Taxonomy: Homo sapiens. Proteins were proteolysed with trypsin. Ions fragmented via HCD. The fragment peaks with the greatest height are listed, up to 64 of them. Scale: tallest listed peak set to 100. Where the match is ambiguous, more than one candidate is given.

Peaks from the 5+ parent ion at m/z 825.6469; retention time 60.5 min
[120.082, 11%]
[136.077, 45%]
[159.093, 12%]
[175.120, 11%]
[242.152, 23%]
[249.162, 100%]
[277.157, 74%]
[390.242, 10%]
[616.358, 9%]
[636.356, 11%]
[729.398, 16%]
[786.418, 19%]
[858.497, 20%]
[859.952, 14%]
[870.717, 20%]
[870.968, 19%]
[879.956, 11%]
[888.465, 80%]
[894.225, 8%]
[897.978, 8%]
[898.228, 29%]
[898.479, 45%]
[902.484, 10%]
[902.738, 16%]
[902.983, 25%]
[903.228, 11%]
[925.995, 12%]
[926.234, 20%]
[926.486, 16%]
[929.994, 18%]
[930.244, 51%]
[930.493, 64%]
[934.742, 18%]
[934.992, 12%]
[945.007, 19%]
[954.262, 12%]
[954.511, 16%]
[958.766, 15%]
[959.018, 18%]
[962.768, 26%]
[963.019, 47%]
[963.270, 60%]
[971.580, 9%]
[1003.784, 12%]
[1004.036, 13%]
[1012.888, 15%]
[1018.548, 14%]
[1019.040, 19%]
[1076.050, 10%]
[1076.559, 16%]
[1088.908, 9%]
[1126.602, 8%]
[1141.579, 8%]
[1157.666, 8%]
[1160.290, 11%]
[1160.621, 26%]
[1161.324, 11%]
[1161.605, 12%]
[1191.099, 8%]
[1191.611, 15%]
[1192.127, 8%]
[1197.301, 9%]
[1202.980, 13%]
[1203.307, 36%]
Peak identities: 175.120 = y1, 616.358 = y5, 858.497 = y7, 971.580 = y8, 1157.666 = y9, 636.356 = y10++, 729.398 = y11++, 786.418 = y12++, 859.952 = y13++, 888.465 = y14++, 945.007 = y15++, 1018.548 = y16++, 1076.050 = y17++, 1141.579 = y18++, 1088.908 = y27+++, 1126.602 = y28+++, 1160.290 = y29+++, 1202.980 = y30+++, 277.157 = b2, 390.242 = b3, 879.956 = y14-NH3++, 249.162 = a2, 242.152 = internal LQ, 120.082 = immonium F, 136.077 = immonium Y, 159.093 = immonium W, 1076.559 = y17++ iso1, 1160.621 = y29+++ iso1, 1203.307 = y30+++ iso1
Rank 1: LYLQQTLNDTVGRKIVMDFLGFNWNWINKQQGKR - secure, 99%
Modifications: none
Formula: C188H291N53O50S
Error: +9.8 ppm
Bond coverage: 20 of 33
Taxon: Homo sapiens
Observed mass: 4123.198 Da
Order taken from the database: L1-Y2, N8-V16, N28-K29, Q30-K33